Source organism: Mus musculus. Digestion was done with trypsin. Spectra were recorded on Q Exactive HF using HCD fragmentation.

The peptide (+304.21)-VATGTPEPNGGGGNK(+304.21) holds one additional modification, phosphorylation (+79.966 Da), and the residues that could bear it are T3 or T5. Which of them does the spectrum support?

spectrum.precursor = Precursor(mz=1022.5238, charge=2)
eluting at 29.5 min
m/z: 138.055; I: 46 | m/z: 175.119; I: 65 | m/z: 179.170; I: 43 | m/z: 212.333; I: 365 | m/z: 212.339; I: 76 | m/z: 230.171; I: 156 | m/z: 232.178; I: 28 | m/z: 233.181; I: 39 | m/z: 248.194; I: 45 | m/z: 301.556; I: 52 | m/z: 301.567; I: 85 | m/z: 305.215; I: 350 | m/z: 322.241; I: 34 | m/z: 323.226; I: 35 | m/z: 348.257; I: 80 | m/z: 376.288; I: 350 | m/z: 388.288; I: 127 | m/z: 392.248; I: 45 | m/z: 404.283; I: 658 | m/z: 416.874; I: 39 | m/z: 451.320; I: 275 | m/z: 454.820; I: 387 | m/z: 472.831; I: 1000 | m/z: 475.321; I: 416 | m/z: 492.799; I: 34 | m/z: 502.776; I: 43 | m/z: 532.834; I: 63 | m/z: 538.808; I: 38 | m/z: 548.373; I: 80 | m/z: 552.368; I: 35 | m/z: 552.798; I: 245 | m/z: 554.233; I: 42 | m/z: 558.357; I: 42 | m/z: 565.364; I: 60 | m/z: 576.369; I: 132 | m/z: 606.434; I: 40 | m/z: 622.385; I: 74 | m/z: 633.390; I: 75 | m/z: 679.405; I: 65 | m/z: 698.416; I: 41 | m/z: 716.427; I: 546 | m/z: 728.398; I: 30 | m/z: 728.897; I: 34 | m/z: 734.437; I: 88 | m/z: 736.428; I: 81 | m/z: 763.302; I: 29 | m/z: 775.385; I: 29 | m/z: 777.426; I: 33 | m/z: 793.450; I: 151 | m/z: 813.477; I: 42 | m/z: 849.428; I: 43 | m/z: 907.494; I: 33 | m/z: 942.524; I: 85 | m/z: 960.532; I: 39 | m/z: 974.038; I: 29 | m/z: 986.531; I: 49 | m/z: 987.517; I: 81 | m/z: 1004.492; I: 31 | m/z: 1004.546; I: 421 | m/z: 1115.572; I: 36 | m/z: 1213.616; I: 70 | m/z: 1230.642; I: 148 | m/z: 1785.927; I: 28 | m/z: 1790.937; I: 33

Position of the modification: T5. Written out: (+304.21)-VATGT(+79.97)PEPNGGGGNK(+304.21). Checked against b3 at 576.369 and b4 at 633.390: T5 fits, no fit for T3.

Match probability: 0.99
Peak assignments:
b1	404.283
b5-H3PO4	716.427
y8	1004.546
b2	475.321
intact tag	305.215
a1	376.288
y1	451.320
y6	793.450
y10	1230.642
b3	576.369
b7-H3PO4	942.524
y8-NH3	987.517
y5	736.428
a3	548.373
b4	633.390
y3	622.385
y10-NH3	1213.616
y4	679.405
y2	565.364
y8(2+)	502.776
b6-H3PO4	813.477
b3-H2O	558.357
y9-H2O	1115.572
y7	907.494